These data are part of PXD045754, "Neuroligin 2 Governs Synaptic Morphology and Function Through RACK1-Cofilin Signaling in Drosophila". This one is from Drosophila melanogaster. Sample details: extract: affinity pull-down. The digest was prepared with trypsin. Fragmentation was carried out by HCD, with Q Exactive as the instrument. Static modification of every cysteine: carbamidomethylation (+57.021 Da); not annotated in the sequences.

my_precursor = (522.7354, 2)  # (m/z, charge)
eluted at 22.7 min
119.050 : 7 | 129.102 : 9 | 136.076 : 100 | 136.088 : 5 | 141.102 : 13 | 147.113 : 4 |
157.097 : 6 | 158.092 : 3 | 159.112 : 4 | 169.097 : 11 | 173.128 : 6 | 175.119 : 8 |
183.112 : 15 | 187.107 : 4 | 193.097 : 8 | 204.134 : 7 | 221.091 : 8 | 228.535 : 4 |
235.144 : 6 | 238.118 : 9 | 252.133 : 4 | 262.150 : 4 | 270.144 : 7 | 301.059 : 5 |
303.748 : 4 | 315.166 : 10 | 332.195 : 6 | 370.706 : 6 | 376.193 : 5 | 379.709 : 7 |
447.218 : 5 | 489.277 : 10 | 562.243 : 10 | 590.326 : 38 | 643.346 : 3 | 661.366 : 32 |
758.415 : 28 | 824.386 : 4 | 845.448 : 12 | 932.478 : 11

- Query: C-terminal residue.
  Lysine [K].

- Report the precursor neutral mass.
  Using (m/z − 1.00728) × 2, the mass is 1043.456 Da.

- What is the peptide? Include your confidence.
  * YGYVDDQGK, probability 99%

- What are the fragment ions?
  y1-H2O = 129.10; Imm-Y = 136.08; y1 = 147.11; y2-NH3 = 187.11; a2 = 193.10; y2 = 204.13; b2 = 221.09; y3-NH3 = 315.17; y3 = 332.20; y4 = 447.22; y5 = 562.24; y7 = 824.39

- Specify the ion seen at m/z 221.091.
  m/z 221.091 corresponds to b2, i.e. the first 2 residues (YG), charge 1+.

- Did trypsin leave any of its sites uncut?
  The peptide contains none.

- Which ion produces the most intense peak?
  m/z: 136.076 | Ion: Imm-Y | Description: the immonium ion of tyrosine